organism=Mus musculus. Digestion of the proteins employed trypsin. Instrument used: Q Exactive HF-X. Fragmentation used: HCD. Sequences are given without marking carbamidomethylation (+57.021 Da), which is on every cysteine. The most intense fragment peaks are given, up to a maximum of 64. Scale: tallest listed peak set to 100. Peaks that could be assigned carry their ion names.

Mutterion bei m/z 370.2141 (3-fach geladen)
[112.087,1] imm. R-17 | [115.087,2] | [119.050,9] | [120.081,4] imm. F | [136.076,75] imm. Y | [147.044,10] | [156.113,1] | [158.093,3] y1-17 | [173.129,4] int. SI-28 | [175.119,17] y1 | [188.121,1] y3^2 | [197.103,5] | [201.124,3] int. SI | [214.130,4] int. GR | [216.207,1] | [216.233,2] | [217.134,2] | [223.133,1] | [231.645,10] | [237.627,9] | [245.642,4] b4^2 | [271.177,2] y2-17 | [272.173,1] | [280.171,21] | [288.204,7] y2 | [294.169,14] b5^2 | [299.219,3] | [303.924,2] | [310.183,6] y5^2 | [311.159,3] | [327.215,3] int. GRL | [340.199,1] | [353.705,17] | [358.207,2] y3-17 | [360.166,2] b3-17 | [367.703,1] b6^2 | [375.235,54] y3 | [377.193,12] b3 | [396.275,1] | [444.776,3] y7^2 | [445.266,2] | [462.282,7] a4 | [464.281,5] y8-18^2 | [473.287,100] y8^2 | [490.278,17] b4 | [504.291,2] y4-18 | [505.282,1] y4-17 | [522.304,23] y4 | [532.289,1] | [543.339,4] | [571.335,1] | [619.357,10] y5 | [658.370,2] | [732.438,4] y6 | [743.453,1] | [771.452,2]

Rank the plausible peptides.
YGRLPFSIR
Reliability: very strong
Alternatives: n/a

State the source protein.
Cytoplasmic aconitate hydratase (Aco1, P28271), residues 32 to 40.

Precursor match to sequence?
The computed m/z is 370.2136; the error is therefore +1.4 ppm.